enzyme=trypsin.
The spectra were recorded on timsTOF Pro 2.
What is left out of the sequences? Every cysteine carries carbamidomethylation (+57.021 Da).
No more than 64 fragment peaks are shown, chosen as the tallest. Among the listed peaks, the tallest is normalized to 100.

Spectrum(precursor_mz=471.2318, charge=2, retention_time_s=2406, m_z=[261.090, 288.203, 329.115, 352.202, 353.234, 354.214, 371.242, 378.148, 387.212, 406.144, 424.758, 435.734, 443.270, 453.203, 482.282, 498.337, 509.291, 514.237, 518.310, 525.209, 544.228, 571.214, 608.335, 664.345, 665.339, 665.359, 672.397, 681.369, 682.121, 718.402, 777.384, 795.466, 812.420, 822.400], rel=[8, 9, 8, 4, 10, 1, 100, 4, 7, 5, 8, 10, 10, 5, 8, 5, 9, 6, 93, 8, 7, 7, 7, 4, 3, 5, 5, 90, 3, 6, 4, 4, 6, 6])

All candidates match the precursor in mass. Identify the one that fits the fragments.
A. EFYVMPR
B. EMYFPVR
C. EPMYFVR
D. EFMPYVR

B
In terms of matched b and y ions, the counts are 2 for A, 6 for B, 1 for C and 2 for D.

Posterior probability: 99%
Peak identities: 261.090 b2, 354.214 y3-NH3, 371.242 y3, 406.144 b3-H2O, 518.310 y4, 571.214 b4, 664.345 y5-NH3, 681.369 y5, 812.420 y6